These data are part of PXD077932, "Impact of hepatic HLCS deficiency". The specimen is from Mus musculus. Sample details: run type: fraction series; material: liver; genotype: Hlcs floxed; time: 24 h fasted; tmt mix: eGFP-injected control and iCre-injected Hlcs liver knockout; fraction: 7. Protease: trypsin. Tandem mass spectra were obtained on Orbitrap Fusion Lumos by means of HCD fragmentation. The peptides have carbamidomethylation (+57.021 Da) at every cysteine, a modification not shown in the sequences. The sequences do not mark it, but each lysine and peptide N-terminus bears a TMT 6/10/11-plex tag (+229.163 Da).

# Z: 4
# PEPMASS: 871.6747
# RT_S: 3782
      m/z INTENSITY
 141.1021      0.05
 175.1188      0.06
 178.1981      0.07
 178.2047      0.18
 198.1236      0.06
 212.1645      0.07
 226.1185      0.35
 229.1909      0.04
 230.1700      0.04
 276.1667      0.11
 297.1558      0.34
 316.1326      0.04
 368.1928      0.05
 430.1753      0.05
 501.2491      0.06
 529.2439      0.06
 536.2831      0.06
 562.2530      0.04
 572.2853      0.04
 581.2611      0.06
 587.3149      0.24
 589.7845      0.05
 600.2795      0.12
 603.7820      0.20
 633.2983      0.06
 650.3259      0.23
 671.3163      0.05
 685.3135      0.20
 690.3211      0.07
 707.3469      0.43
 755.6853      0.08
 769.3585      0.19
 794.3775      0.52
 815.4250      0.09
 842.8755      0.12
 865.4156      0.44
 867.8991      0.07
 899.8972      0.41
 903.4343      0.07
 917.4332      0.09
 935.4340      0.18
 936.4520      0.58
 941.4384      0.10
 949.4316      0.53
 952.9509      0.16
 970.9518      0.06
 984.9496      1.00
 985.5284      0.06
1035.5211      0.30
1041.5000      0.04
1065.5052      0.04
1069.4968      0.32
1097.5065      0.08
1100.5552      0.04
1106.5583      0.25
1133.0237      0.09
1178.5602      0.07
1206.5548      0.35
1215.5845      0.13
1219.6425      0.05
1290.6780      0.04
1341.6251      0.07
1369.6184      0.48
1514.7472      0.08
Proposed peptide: FCQEFQHYPAM(+15.99)GGVAPQALAVAASGPGSSFR
Conf.: 0.99
Modified residues: oxidation on M11; Calculated mass: 3482.6703 Da; Error: -0.2 ppm; Backbone bonds with an ion: 19 of 30; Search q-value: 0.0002; Taxon: Mus musculus; Observed mass: 3482.670 Da; Stretches of unproven order: F1-E4, P9-A10, P16-Q17, A23-S24, P26-F30
Peak identities: 175.1188: y1, 198.1236: PQ-CO internal, 226.1185: PQ internal, 230.1700: cleaved tag, 297.1558: APQ internal, 316.1326: PAM(+15.99) internal, 368.1928: APQA internal, 430.1753: PAM(+15.99)GG internal, 529.2439: PAM(+15.99)GGV internal, 603.7820: b7++, 633.2983: y6-NH3, 650.3259: y6, 685.3135: b8++, 690.3211: y7-NH3, 707.3469: y7, 769.3585: b10++, 794.3775: b4, 842.8755: b11++, 865.4156: y9, 899.8972: b13++, 936.4520: y10, 941.4384: b5, 949.4316: b14++, 984.9496: b15++, 1035.5211: y11, 1041.5000: a6, 1069.4968: b6, 1097.5065: b17++, 1106.5583: y12, 1133.0237: b18++, 1178.5602: a7, 1206.5548: b7, 1219.6425: y13, 1290.6780: y14, 1341.6251: a8, 1369.6184: b8